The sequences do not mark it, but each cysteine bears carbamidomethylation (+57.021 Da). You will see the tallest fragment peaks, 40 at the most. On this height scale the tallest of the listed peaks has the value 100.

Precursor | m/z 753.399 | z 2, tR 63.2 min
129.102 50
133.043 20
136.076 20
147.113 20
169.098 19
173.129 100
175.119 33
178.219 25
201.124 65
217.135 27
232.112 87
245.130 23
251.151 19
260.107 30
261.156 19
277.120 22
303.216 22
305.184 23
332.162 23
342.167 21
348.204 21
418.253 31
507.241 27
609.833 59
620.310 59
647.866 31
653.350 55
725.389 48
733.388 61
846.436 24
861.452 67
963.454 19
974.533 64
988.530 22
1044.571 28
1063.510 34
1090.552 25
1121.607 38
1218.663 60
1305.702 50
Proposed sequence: TVSPFLQLSDDRK (99%)
Mods: none
Chemical formula: C66H108N18O22
Calculated mass: 1504.7886 Da
Matched intensity: 57%
Bond coverage: 9 of 12
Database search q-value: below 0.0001
Peaks accounted for:
mz,ion
173.13,a2
861.45,y7
201.12,b2
974.53,y8
733.39,y6
1218.66,y10
609.83,y10++
620.31,y5
653.35,y11++
129.10,y1-H2O
1305.70,y11
1121.61,y9
217.14,int. PF-CO
245.13,int. PF
332.16,int. SPF
303.22,y2
147.11,y1

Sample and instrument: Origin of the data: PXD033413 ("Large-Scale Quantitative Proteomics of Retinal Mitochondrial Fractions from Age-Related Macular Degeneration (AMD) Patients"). organism=Homo sapiens. Sample details: material: retinal pigment epithelium, organelle-enriched fraction; clinical group: no AMD (Minnesota Grading System stage 1). Enzyme used for proteolysis: trypsin. Instrument = Orbitrap Fusion Lumos.